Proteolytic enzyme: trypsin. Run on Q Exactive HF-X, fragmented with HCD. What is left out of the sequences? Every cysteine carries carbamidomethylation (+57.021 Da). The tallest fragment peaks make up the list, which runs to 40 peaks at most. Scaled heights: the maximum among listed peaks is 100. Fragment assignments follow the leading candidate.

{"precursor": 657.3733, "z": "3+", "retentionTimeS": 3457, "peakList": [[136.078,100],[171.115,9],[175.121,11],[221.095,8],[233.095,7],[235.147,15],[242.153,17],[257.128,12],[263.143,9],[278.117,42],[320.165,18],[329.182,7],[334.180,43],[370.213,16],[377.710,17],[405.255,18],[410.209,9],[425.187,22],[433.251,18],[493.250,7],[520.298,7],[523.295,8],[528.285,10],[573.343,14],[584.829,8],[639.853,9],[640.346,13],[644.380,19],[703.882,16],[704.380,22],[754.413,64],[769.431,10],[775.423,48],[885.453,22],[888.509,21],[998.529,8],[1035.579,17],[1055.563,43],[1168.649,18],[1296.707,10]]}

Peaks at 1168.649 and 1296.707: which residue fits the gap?
Peak-to-peak difference 128.058; matches glutamine (Q), residue mass 128.059.

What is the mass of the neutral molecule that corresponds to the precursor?
1969.098 Da, the result of (m/z minus 1.00728) times 3.

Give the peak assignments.
136.078 = imm. Y, 171.115 = b2, 175.121 = y1, 221.095 = internal GY, 235.147 = internal YV-CO, 242.153 = internal IQ, 257.128 = internal QQ, 263.143 = internal YV, 320.165 = internal GYV, 329.182 = y5++, 334.180 = b3, 370.213 = internal IQQ, 377.710 = y6++, 405.255 = a4, 433.251 = b4, 520.298 = y4, 528.285 = y9++, 584.829 = y10++, 639.853 = y11-H2O++, 640.346 = y11-NH3++, 703.882 = y12-H2O++, 704.380 = y12-NH3++, 754.413 = y6, 769.431 = y13++, 885.453 = y7, 1055.563 = y9, 1168.649 = y10, 1296.707 = y11

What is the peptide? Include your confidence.
IGYVIQQIGLMPHMTIR, 99%
Likely also present: YNFIMAGLVER/2 at m/z 656.85, with 278.117 = b2, 425.187 = b3, 573.343 = y5, 644.380 = y6, 775.423 = y7, 888.509 = y8, 1035.579 = y9